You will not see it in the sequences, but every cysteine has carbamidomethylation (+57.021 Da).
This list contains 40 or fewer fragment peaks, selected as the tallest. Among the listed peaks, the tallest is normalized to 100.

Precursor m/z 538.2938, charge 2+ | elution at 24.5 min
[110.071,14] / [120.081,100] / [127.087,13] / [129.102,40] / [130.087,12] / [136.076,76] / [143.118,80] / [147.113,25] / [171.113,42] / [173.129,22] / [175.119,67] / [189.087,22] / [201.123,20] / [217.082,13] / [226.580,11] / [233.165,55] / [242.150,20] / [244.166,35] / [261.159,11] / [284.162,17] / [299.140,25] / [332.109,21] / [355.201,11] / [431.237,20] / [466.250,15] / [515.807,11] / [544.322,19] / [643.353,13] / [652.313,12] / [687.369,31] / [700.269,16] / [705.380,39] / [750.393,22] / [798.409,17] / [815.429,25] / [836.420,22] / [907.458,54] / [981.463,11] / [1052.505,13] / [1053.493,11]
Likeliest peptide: LFQSVQEPK
ID confidence: near certain, 99%
Alternative assignments: none close
Chemical formula: C49H78N12O15 | Monoisotopic mass: 1074.5710 Da | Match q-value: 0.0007 | Measured neutral mass: 1074.573 Da | Order taken from the database: L1-F2, S4-E7
Labelled peaks:
147.113: y(1) +K
244.166: y(2) +P
687.369: y(6)
815.429: y(7) +Q
261.159: b(2) +LF
129.102: y(1)-18
130.087: y(1)-17
355.201: y(3)-18
798.409: y(7)-17
233.165: a(2)
120.081: imm. F
Probably co-isolated: AVAMSATEGLK (2+), giving b(2) 171.113, b(3) 242.150, y(7) 705.380, y(8) 836.420, y(9) 907.458

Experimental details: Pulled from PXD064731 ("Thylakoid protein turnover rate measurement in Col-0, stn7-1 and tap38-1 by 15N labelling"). The sample was prepared from Arabidopsis thaliana. The sample was digested using trypsin. The instrument was Orbitrap Exploris 240, and the fragmentation method was HCD.